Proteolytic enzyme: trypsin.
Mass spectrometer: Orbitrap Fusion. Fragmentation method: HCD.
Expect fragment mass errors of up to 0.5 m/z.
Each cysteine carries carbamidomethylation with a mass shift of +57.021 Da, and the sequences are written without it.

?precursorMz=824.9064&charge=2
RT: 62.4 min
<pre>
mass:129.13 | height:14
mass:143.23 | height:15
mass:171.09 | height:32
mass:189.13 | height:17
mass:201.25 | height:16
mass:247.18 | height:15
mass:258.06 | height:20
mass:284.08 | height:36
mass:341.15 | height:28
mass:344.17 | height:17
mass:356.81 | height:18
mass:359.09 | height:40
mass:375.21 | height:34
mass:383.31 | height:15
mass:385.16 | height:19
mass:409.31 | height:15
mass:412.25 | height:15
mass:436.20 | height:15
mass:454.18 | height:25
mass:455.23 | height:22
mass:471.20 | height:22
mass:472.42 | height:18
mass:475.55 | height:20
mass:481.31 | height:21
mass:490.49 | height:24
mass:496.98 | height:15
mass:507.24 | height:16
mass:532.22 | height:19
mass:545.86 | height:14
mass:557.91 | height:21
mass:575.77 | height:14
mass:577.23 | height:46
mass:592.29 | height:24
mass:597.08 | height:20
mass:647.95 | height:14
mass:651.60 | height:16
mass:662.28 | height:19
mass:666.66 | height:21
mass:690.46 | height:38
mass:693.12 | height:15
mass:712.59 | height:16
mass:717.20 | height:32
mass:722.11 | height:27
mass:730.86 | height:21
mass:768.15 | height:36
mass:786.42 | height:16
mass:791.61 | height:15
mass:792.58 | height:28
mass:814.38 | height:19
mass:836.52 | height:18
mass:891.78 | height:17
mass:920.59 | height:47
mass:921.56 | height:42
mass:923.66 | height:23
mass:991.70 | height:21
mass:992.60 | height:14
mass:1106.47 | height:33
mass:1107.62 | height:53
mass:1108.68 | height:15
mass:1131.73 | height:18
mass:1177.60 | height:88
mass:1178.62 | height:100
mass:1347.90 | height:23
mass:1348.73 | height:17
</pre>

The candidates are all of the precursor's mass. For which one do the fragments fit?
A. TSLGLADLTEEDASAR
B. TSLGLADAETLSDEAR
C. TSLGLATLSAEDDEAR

B.

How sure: secure, 99%
Marked peaks:
m/z 1177.60: y11
m/z 920.59: y8
m/z 577.23: y5
m/z 359.09: b4
m/z 690.46: y6
m/z 284.08: b3-H2O
m/z 375.21: y3
m/z 1106.47: y10
m/z 171.09: b2-H2O
m/z 341.15: b4-H2O
m/z 454.18: b5-H2O
m/z 490.49: y4
m/z 1347.90: y13
m/z 730.86: y14(2+)
m/z 991.70: y9
m/z 1348.73: y13 13C
m/z 189.13: b2
m/z 791.61: y7
m/z 992.60: y9 13C